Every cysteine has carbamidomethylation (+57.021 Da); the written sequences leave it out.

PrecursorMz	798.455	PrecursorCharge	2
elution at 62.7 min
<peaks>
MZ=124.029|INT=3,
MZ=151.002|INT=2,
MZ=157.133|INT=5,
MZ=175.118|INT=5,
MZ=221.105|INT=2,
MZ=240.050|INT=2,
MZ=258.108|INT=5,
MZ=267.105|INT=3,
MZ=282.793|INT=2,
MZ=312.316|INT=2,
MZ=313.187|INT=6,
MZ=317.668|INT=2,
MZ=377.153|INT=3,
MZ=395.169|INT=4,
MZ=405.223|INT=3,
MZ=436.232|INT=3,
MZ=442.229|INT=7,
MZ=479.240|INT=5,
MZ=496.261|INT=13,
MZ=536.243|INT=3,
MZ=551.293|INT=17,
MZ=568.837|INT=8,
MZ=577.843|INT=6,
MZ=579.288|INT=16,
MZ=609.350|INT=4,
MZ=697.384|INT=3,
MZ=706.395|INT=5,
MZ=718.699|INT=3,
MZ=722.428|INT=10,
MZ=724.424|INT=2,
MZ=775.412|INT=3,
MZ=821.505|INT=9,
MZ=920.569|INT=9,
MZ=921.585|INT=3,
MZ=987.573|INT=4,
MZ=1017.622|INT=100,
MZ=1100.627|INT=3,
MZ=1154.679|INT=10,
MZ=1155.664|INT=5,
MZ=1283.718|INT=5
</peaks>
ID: AIQEHPVVLLPSHR (99%)
Molecular formula: C72H118N22O19; Bonds covered: 10 of 13; Source protein: Dihydroxyacetone phosphate acyltransferase (GNPAT, O15228); Protein positions: 150-163; Species: Homo sapiens; Measured neutral mass: 1594.895 Da; Order not shown by the fragments: A1-I2, P11-H13
Fragment matches: 1017.622 -> y9+, 551.293 -> a5+, 579.288 -> b5+, 496.261 -> y4+, 1154.679 -> y10+, 722.428 -> y6+, 920.569 -> y8+, 821.505 -> y7+, 568.837 -> y10-H2O++, 442.229 -> b4+, 313.187 -> b3+, 577.843 -> y10++, 175.118 -> y1+, 479.240 -> y4-NH3+, 1283.718 -> y11+, 706.395 -> y12++, 258.108 -> QE internal, 157.133 -> a2+, 987.573 -> b9+, 609.350 -> y5+, 395.169 -> QEH internal, 697.384 -> y12-H2O++, 1100.627 -> b10+, 775.412 -> b7+

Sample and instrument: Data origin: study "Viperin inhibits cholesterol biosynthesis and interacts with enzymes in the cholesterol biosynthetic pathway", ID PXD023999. Species of origin: Homo sapiens. Conditions of this sample: strain: HEK293T; material: cells; genotype: 3x-FLAG-viperin overexpression; treatment: anti-FLAG pull-down; extract: anti-FLAG immunoprecipitation. Proteins were subjected to digestion with trypsin. The spectra come from Orbitrap Fusion, and fragmentation was by HCD.